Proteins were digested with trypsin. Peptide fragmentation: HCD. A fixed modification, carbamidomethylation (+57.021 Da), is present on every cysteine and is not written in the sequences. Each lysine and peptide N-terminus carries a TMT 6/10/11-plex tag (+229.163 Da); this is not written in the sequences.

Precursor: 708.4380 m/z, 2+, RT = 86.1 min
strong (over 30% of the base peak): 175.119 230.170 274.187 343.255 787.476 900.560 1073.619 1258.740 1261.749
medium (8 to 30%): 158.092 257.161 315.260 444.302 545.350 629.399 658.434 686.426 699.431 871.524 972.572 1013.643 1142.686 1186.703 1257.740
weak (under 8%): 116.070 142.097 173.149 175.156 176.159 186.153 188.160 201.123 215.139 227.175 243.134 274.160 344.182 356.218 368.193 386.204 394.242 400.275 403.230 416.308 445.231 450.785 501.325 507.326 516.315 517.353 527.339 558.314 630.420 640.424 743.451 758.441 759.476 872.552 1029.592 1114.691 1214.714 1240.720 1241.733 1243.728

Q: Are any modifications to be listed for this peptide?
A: No modifications to list.

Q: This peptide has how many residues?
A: It has 10 residues.

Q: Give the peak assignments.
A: [(158.092, "y1-NH3+"), (175.119, "y1+"), (215.139, "TL internal"), (227.175, "LL internal"), (230.170, "tag ion"), (243.134, "LE internal"), (257.161, "y2-NH3+"), (274.187, "y2+"), (315.260, "a1+"), (343.255, "b1+"), (344.182, "TLE internal"), (356.218, "LEL internal"), (386.204, "y3-NH3+"), (403.230, "y3+"), (416.308, "a2+"), (444.302, "b2+"), (445.231, "TTLE internal"), (516.315, "y4+"), (517.353, "a3+"), (527.339, "b3-H2O+"), (545.350, "b3+"), (629.399, "y5+"), (640.424, "b4-H2O+"), (658.434, "b4+"), (699.431, "parent-H2O++"), (758.441, "y6+"), (787.476, "b5+"), (871.524, "y7+"), (900.560, "b6+"), (972.572, "y8+"), (1013.643, "b7+"), (1073.619, "y9+"), (1114.691, "a8+"), (1142.686, "b8+")]

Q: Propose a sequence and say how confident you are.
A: LTTLELLEVR - 99%

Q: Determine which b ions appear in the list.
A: b1, b2, b3, b4, b5, b6, b7 and b8.

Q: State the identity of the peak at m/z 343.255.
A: m/z 343.255 = b1+; the first residue (L), charge 1+.

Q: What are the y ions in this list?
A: y1, y2, y3, y4, y5, y6, y7, y8 and y9.